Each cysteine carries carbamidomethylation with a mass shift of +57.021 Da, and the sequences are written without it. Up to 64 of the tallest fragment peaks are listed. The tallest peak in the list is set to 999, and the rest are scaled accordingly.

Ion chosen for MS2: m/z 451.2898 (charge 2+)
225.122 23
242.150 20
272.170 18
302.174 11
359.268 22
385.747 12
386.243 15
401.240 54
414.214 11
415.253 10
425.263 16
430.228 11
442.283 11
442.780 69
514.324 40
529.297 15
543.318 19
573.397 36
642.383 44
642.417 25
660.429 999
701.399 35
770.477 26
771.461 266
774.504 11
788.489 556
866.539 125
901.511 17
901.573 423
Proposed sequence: LQSK[+86.0368]VLK - high
Mods: hydroxyisobutyrylation on K4
Precursor mass error: +0.7 ppm
Matched intensity: 91%
Protein match: Eukaryotic peptide chain release factor subunit 1 (Etf1, Q8BWY3)
Position in protein: 246-252
Annotated peaks: b2-17 at 225.122, b2 at 242.150, int. SK[+86.0368] at 302.174, y3 at 359.268, y6-18(2+) at 385.747, int. SK[+86.0368]V at 401.240, int. QSK[+86.0368] at 430.228, p-18(2+) at 442.283, p-17(2+) at 442.780, int. SK[+86.0368]VL at 514.324, int. QSK[+86.0368]V at 529.297, b4 at 543.318, y4 at 573.397, b5 at 642.383, y5-18 at 642.417, y5 at 660.429, y6-18 at 770.477, y6-17 at 771.461, y6 at 788.489, p at 901.573

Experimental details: Origin (species): Mus musculus. Sample conditions: material: kidney. Protease used: trypsin. MS/MS acquired on timsTOF Pro. Note that fragments of known charge are reported as if singly charged.